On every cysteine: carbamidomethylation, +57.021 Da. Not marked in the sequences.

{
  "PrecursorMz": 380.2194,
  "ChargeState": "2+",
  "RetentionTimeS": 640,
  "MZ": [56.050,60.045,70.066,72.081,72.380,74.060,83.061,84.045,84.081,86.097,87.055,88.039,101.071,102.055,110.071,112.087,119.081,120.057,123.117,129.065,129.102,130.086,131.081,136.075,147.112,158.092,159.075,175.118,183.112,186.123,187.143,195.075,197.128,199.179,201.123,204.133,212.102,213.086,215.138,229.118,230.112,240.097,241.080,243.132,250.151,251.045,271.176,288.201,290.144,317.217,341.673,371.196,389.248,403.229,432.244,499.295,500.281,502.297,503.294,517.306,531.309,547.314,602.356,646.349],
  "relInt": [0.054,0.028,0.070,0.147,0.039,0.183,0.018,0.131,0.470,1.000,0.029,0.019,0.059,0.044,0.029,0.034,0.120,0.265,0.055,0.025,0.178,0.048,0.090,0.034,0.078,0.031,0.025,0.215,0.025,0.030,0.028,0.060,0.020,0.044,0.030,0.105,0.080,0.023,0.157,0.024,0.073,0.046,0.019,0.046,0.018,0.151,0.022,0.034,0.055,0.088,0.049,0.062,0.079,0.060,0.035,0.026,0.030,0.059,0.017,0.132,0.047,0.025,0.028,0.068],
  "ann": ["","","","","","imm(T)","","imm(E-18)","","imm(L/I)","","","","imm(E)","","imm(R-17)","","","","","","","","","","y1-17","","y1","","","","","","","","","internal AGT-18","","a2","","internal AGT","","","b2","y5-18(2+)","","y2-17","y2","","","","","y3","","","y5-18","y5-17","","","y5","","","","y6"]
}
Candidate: IEAGTIR, probability 0.75; none of these, probability 0.25

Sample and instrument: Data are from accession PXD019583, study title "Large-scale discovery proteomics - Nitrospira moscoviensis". Biological source: Nitrospira moscoviensis. The peptides come from proteins digested with trypsin. The mass spectrometer was Q Exactive.